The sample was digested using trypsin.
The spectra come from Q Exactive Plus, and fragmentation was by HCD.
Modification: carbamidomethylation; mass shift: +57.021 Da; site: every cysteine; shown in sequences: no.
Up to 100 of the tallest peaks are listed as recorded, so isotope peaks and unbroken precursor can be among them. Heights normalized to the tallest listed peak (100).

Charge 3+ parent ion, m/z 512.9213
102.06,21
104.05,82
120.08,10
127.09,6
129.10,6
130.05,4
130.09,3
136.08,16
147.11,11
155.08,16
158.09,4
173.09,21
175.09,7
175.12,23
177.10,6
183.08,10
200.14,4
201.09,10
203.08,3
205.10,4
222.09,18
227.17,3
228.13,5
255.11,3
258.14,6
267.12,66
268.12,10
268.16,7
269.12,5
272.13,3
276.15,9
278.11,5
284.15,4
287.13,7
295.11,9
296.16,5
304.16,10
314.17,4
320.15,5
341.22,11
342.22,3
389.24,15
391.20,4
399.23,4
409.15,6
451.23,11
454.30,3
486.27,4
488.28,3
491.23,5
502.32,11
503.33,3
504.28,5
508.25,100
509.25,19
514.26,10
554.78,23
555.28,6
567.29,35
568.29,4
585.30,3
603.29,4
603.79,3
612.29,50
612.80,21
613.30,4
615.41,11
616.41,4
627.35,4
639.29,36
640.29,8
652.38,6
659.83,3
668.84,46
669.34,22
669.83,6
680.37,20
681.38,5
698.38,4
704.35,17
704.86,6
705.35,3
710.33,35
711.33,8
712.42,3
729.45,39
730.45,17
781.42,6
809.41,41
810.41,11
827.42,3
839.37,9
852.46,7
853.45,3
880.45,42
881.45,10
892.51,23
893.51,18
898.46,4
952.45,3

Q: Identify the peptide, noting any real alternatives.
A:
- EAIDRLEAMGFER: almost certain, 99%

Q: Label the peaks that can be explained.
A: 508.25 -> y(4); 104.05 -> immonium M; 612.29 -> y(10)++; 668.84 -> y(11)++; 880.45 -> b(8)-H2O; 809.41 -> b(7)-H2O; 639.29 -> y(5); 567.29 -> b(5)-H2O; 710.33 -> y(6); 554.78 -> y(9)++; 175.12 -> y(1); 669.34 -> y(11)++ 13C; 102.06 -> a(1); 612.80 -> y(10)++ 13C; 173.09 -> a(2); 680.37 -> b(6)-H2O; 509.25 -> y(4) 13C; 704.35 -> y(12)++; 451.23 -> y(3); 810.41 -> b(7)-H2O 13C; 120.08 -> immonium F; 881.45 -> b(8)-H2O 13C; 183.08 -> b(2)-H2O; 304.16 -> y(2); 514.26 -> internal DRLE; 201.09 -> b(2); 839.37 -> y(7); 711.33 -> y(6) 13C; 640.29 -> y(5) 13C; 175.09 -> internal AM-CO; 287.13 -> y(2)-NH3; 669.83 -> y(11)++ 13C2; 555.28 -> y(9)++ 13C; 704.86 -> y(12)++ 13C; 177.10 -> internal GF-CO; 491.23 -> y(4)-NH3; 681.38 -> b(6)-H2O 13C; 320.15 -> y(5)++; 296.16 -> b(3)-H2O; 603.29 -> y(10)-H2O++; 568.29 -> b(5)-H2O 13C; 205.10 -> internal GF; 698.38 -> b(6); 613.30 -> y(10)++ 13C2; 898.46 -> b(8); 284.15 -> b(5)-H2O++; 399.23 -> internal RLE; 158.09 -> y(1)-NH3; 272.13 -> internal DR; 203.08 -> internal AM; 952.45 -> y(8); 659.83 -> y(11)-H2O++; 827.42 -> b(7); 585.30 -> b(5); 603.79 -> y(10)-H2O++ 13C
Another precursor seems to contribute: MYNLLLEK (2+), giving 147.11 -> y(1); 276.15 -> y(2); 295.11 -> b(2); 389.24 -> y(3); 409.15 -> b(3); 502.32 -> y(4); 615.41 -> y(5); 729.45 -> y(6); 892.51 -> y(7)